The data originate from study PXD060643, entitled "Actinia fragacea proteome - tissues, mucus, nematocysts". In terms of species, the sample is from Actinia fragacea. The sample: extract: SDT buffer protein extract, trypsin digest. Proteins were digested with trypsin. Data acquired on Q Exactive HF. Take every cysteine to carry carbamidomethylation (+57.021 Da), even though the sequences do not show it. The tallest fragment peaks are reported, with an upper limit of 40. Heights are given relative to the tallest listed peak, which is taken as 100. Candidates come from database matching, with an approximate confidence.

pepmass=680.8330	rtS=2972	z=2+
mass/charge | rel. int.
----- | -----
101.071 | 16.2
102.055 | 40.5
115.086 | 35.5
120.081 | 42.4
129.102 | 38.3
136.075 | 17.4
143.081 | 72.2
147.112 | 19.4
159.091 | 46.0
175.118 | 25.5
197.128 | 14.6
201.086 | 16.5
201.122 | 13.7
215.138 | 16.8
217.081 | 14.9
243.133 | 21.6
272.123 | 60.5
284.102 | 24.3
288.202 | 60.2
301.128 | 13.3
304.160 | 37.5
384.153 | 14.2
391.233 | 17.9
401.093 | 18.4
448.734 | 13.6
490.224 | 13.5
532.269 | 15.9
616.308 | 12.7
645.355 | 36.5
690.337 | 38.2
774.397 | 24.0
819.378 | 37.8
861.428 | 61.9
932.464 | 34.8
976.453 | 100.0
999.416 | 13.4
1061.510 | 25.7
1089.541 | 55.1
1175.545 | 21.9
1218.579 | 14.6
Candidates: {"AAELN[Deamidated]SELEDLR": "99%"}
Molecular formula: C56H93N15O24
Precursor mass error: -0.3 ppm
Matched intensity: 55%
Bond coverage: 9 of 11
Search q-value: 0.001
Protein: Myosin heavy chain, striated muscle-like isoform X1 (LOC116299520, A0A6P8IE54)
Position in protein: 1668-1679
Observed mass: 1359.651 Da
Order taken from the database: E9-D10
Assignments: 976.453 y8 | 143.081 b2 | 861.428 y7 | 272.123 b3 | 288.202 y2 | 1089.541 y9 | 102.055 immonium E | 645.355 y5 | 115.086 a2 | 175.118 y1 | 774.397 y6 | 243.133 internal EL | 215.138 internal EL-CO | 201.086 internal AE | 532.269 y4 | 217.081 internal SE | 1218.579 y10